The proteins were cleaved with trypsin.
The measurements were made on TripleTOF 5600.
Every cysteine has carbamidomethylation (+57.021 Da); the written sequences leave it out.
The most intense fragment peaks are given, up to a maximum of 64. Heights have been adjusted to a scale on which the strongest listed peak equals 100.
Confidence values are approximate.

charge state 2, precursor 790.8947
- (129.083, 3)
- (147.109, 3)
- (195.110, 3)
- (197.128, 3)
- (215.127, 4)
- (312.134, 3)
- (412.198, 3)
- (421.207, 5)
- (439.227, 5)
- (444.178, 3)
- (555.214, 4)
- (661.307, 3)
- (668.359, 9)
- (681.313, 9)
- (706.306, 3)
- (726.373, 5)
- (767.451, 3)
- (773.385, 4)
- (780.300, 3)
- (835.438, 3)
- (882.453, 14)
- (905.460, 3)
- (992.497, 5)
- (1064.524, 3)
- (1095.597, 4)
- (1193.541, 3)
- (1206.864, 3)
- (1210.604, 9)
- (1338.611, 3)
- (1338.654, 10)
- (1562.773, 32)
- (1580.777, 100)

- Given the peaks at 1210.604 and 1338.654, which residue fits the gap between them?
  The step is 128.050; glutamine (Q) has residue mass 128.059 and matches it.

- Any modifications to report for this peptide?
  No, none to report.

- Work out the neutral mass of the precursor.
  1579.775 Da, obtained as 2 × (m/z − 1.00728).

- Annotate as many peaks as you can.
  y3-18	421.207
y3	439.227
y11-17^2	661.307
y5	668.359
b6-18	681.313
y12^2	726.373
y7	882.453
y10	1210.604
y11	1338.654
precursor	1580.777

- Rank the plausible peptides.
  ELQDNVDVTKYEK (confident, 99%)